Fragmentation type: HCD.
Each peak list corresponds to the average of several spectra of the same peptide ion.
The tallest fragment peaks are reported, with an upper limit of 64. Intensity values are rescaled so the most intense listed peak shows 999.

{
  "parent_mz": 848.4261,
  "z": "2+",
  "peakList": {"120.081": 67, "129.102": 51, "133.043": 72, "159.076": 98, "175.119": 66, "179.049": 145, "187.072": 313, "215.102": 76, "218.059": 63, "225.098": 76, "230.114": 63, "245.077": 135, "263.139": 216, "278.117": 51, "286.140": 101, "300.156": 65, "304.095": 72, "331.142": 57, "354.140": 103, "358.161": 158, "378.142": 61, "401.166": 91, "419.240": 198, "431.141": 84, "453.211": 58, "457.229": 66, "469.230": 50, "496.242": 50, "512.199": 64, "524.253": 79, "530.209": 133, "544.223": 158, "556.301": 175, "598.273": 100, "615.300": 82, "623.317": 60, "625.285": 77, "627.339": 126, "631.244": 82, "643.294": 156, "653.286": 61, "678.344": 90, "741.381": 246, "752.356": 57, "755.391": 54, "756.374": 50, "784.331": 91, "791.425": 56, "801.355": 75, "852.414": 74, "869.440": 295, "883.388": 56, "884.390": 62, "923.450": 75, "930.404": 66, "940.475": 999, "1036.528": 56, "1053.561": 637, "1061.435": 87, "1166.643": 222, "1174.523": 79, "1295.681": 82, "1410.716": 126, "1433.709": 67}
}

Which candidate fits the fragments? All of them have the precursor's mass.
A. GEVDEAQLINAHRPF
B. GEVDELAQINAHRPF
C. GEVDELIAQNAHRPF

GEVDELIAQNAHRPF, option C. The matched b and y ions number 14 for A, 16 for B and 19 for C.

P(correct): 99%
Identified fragments:
| m/z | ion |
|---|---|
| 120.08 | imm(F) |
| 159.08 | a2 |
| 187.07 | b2 |
| 215.10 | int. VD |
| 245.08 | int. DE |
| 263.14 | y2 |
| 286.14 | b3 |
| 358.16 | int. DEL |
| 401.17 | b4 |
| 419.24 | y3 |
| 457.23 | int. VDEL |
| 512.20 | b5-H2O |
| 530.21 | b5 |
| 556.30 | y4 |
| 615.30 | a6 |
| 625.29 | b6-H2O |
| 627.34 | y5 |
| 643.29 | b6 |
| 741.38 | y6 |
| 755.39 | y13(2+) |
| 756.37 | b7 |
| 852.41 | y7-NH3 |
| 869.44 | y7 |
| 923.45 | y8-NH3 |
| 940.48 | y8 |
| 1036.53 | y9-NH3 |
| 1053.56 | y9 |
| 1166.64 | y10 |
| 1295.68 | y11 |
| 1410.72 | y12 |
| 1433.71 | b13 |